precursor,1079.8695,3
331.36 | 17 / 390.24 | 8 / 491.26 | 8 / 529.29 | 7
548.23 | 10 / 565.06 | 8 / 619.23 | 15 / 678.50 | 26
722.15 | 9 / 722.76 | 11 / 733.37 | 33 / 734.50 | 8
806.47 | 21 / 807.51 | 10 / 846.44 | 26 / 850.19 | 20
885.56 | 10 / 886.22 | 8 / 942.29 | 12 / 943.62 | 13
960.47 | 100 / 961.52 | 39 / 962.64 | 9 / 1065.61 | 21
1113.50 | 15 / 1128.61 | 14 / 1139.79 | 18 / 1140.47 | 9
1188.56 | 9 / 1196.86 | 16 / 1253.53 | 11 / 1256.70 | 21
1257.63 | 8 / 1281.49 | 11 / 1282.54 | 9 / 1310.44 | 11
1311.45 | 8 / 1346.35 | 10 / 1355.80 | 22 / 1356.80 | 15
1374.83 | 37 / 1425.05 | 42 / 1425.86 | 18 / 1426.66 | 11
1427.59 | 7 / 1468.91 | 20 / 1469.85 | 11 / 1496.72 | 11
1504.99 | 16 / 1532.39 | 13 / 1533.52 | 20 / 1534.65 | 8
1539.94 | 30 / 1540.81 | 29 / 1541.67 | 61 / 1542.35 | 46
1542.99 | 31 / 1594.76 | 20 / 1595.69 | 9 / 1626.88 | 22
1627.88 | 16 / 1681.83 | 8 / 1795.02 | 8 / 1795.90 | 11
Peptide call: [TMT6plex]-C[Carbamidomethyl]TGANLNPAQVIASPAPQAQWEEEDRR (very high, 99%)
Mods: a TMT 6/10/11-plex tag on the N-terminus and carbamidomethylation on C1 | Calculated mass: 3236.5836 Da | From protein: methionine--tRNA ligase (PAPYR_783, A0ABQ8UUG6) | Residues: 1428-1454 | Organism: Paratrimastix pyriformis | Neutral mass: 3236.587 Da | Residues the ladder does not order: P15-A16, P17-D25
Fragment annotation:
  331.36 y2
  390.24 b1
  491.26 b2
  529.29 b8(2+)
  548.23 b3
  619.23 b4
  733.37 b5
  734.50 b5 isotope
  806.47 y13(2+)
  846.44 b6
  850.19 y14(2+)
  885.56 y15(2+)
  942.29 y16(2+)
  960.47 b7
  961.52 b7 isotope
  1128.61 b9
  1139.79 y20(2+)
  1196.86 y21(2+)
  1253.53 y22(2+)
  1256.70 b10
  1257.63 b10 isotope
  1310.44 y23(2+)
  1355.80 b11
  1356.80 b11 isotope
  1425.05 y26(2+)
  1468.91 b12
  1469.85 b12 isotope
  1496.72 y12-H2O
  1532.39 b26(2+)
  1539.94 b13
  1540.81 b13 isotope
  1594.76 y13-NH3
  1595.69 y13-NH3 isotope
  1626.88 b14
  1627.88 b14 isotope
  1681.83 y14-NH3
  1795.02 b16

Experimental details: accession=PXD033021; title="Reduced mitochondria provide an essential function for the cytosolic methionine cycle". organism=Paratrimastix pyriformis. Enzyme used for proteolysis: trypsin. Mass spectrometer: Orbitrap Fusion. Fragmentation method: CID. Fragment m/z values are accurate only to about 0.5.